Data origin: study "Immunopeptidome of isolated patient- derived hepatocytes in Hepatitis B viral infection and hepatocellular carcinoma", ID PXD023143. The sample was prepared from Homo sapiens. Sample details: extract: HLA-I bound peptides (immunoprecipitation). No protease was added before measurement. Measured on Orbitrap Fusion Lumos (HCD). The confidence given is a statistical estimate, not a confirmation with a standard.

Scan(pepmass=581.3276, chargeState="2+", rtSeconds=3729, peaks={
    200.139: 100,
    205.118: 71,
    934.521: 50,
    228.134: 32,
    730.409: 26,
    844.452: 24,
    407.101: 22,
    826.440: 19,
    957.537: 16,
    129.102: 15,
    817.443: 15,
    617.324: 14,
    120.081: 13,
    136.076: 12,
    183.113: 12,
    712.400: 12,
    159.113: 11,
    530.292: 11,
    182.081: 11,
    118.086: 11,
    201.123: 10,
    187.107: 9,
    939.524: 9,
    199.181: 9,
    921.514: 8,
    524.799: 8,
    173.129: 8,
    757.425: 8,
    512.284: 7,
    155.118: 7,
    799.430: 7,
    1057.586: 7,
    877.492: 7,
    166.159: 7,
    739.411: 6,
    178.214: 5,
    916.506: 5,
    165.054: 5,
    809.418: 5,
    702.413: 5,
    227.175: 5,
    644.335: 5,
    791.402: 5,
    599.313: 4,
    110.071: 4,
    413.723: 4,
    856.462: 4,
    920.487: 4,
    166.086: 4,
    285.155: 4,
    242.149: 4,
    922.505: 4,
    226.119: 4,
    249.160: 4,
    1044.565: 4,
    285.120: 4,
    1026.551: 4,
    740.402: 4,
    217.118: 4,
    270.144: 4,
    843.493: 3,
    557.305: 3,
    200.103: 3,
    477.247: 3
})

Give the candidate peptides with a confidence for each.
NLGGSKSISISV [almost certain]

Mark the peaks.
a2 at 200.139, y2 at 205.118, y10 at 934.521, b2 at 228.134, b9 at 844.452, b9-H2O at 826.440, b10 at 957.537, internal-SI-H2O at 183.113, y1 at 118.086, internal-SI at 201.123, y2-H2O at 187.107, b10-H2O at 939.524, internal-SI-CO at 173.129, b8 at 757.425, y9 at 877.492, b8-H2O at 739.411, y10-H2O at 916.506, b7 at 644.335, b9-H2O 2+ at 413.723, b3 at 285.155, b11 at 1044.565, b11-H2O at 1026.551, b6 at 557.305

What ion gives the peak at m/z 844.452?
m/z 844.452: b9, the first 9 residues (NLGGSKSIS), charge 1+.

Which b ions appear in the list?
b2, b3, b6, b7, b8, b9, b10 and b11.